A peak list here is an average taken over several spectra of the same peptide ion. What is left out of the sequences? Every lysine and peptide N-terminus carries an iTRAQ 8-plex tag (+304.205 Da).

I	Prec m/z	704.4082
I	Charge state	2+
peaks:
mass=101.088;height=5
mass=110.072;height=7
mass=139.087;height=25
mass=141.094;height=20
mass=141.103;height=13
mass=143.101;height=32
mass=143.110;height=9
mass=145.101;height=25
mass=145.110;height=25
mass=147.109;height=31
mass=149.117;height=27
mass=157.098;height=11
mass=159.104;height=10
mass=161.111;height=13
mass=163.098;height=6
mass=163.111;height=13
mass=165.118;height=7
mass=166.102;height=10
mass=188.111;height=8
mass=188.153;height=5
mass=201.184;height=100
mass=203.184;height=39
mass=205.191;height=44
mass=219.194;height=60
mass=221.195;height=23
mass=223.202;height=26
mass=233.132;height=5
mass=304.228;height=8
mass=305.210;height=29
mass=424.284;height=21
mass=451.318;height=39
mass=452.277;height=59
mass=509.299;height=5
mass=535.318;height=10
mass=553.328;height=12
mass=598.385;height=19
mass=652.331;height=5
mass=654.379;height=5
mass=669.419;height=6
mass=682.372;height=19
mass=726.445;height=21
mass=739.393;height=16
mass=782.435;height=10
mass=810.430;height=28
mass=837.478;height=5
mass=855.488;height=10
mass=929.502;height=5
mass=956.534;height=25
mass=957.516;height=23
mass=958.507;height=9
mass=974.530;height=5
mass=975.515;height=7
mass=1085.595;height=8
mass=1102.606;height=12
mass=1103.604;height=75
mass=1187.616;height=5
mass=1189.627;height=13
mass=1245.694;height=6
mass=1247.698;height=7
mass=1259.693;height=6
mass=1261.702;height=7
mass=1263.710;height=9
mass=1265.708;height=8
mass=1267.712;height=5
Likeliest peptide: FTEGAFK
Conf.: secure
Elemental formula: C52[13C]14H102N14[15N]2O17 | Explained intensity: 29% | Bond coverage: 6 of 6 | Source protein: Isocitrate dehydrogenase [NADP] (icd, P08200) | Residues: 236-242 | Taxon: Escherichia coli
Annotation: 452.277 b1; 451.318 y1; 305.210 intact tag; 810.430 b5; 956.534 y6; 424.284 a1; 726.445 y4; 598.385 y2; 682.372 b3; 739.393 b4; 553.328 b2; 535.318 b2-H2O; 855.488 y5; 782.435 a5; 669.419 y3; 654.379 a3; 837.478 y5-H2O

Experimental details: Organism of origin: Escherichia coli. The data were collected using HCD fragmentation.